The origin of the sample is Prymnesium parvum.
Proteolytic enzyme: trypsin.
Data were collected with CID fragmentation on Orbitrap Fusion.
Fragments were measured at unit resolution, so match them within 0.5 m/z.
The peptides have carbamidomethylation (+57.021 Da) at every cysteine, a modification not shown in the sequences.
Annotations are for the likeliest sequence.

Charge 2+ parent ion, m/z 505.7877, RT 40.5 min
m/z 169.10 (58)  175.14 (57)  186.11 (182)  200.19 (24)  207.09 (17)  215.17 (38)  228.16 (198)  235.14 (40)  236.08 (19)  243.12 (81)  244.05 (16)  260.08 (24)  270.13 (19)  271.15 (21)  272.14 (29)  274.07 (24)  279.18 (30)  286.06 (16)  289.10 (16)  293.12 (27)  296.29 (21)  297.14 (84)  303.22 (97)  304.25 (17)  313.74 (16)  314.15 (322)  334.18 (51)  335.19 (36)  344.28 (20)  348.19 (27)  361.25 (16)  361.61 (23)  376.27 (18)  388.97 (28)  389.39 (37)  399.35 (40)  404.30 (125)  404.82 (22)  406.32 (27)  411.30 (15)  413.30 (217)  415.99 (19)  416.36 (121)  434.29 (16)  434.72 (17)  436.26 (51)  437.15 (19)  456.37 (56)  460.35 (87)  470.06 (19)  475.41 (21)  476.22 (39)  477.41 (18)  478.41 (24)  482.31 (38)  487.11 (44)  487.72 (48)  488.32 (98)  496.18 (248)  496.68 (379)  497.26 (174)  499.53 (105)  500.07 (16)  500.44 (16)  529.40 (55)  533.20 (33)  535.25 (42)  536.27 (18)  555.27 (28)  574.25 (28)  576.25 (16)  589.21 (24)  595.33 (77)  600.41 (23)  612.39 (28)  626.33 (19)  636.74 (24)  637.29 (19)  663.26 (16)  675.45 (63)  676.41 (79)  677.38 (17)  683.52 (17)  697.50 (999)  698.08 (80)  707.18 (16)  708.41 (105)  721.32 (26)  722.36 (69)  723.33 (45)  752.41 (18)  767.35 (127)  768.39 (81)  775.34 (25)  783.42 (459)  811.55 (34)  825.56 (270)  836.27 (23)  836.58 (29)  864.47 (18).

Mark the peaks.
175.14: y1 +R
303.22: y2 +Q
416.36: y3 +L
529.40: y4 +L
600.41: y5 +A
697.50: y6 +P
825.56: y7 +Q
413.30: y7++
186.11: b2 +GQ
314.15: b3 +Q
482.31: b5 +PA
595.33: b6 +L
708.41: b7 +L
836.58: b8 +Q
399.35: y3-NH3
169.10: b2-NH3
297.14: b3-NH3
496.68: precursor-H2O++

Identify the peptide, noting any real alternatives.
GQQPALLQR
Certainty: near certain

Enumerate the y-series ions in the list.
y1, y2, y3, y4, y5, y6 and y7.

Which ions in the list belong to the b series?
b2, b3, b5, b6, b7 and b8.

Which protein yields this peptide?
asparagine--tRNA ligase (AB1Y20_001835, A0AB34KAM8), residues 47 to 55.

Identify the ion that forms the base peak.
m/z 697.50 is labelled y6, which refers to the last 6 residues (PALLQR), charge 1+.